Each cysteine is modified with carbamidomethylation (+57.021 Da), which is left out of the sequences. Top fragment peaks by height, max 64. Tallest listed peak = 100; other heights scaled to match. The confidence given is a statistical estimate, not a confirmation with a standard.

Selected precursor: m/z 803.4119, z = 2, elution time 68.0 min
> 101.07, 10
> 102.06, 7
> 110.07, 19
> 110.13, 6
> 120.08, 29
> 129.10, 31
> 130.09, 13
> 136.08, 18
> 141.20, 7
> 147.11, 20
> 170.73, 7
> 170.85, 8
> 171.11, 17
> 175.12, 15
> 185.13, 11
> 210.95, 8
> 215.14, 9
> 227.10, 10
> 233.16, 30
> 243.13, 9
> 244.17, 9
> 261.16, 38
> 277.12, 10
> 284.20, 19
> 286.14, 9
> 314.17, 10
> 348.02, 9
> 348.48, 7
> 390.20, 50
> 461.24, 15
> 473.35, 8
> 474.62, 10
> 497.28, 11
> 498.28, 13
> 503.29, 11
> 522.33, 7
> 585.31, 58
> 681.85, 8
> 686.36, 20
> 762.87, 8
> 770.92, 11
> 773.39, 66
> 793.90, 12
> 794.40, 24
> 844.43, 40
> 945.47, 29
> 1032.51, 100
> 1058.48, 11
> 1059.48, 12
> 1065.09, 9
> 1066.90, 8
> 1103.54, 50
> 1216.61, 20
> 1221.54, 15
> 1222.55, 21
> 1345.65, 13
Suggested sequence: LFELASTASTPQANR
Match confidence: high
Also possible: nothing close
Modifications: none
Theoretical neutral mass: 1604.8158 Da
Share of listed intensity explained: 61%
Order not shown by the fragments: L1-F2, P11-N14
Matched peaks:
* 1032.51 = y10
* 773.39 = y7
* 585.31 = y5
* 390.20 = b3
* 1103.54 = y11
* 844.43 = y8
* 261.16 = b2
* 233.16 = a2
* 120.08 = F immonium
* 945.47 = y9
* 686.36 = y6
* 175.12 = y1
* 461.24 = int. FELA
* 1345.65 = y13
* 503.29 = b4
* 185.13 = int. LA
* 314.17 = int. ELA
* 101.07 = Q immonium
* 277.12 = int. FE
* 215.14 = int. EL-CO
* 243.13 = int. EL
* 286.14 = int. STP
* 102.06 = E immonium

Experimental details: Organism: Marchantia polymorpha. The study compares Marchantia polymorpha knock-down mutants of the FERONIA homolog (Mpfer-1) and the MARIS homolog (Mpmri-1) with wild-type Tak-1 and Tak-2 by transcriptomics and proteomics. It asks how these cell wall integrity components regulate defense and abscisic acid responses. Conditions of this sample: run type: fraction series; material: thallus with rhizoids; pooled conditions: Tak-1, Tak-2, Mpfer-1, Mpmri-1; extract: strong cation exchange fractionation; fraction: SCX fraction 8. Digestion: trypsin. The measurements used Q Exactive Plus as the mass spectrometer and HCD for fragmentation.